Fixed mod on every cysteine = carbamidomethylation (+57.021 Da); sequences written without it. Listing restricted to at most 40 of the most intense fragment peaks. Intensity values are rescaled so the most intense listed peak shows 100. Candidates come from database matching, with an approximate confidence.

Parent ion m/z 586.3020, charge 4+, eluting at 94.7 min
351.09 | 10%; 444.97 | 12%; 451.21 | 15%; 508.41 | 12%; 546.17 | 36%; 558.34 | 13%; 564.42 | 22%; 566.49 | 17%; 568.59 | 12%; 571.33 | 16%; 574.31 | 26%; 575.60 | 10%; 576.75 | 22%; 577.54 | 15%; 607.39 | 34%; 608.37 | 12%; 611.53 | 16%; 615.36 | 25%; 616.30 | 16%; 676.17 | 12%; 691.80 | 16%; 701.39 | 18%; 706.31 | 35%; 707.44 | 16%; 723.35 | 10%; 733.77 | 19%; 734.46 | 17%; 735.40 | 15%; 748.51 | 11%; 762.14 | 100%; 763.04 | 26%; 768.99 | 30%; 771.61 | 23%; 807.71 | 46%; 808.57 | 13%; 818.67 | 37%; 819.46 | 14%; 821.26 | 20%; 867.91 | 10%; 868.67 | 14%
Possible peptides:
1. HIEVQVIGDEHGN[Deamidated]IVHLFER [moderate]
2. HIEVQ[Deamidated]VIGDEHGNIVHLFER [very weak]
Measured neutral mass: 2341.179 Da
Ions assigned (first sequence): {"451.21": "y3", "564.42": "y4", "607.39": "b5", "608.37": "b5 isotope", "701.39": "y5", "706.31": "b6", "707.44": "b6 isotope", "762.14": "y13++", "818.67": "y14++", "868.67": "y15++"}

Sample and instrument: Source organism: Staphylococcus aureus subsp. aureus str. Newman. Experimental condition: strain: Newman; material: cells; medium: chemically defined medium without methionine; treatment: methionine addition after methionine deprivation; dose: 10 mM methionine; time: 240 min after methionine addition; method: Orbitrap Elite, label-free. Protease used: trypsin. Fragmentation used: CID. Fragment masses are of low resolution, good to about 0.5 m/z.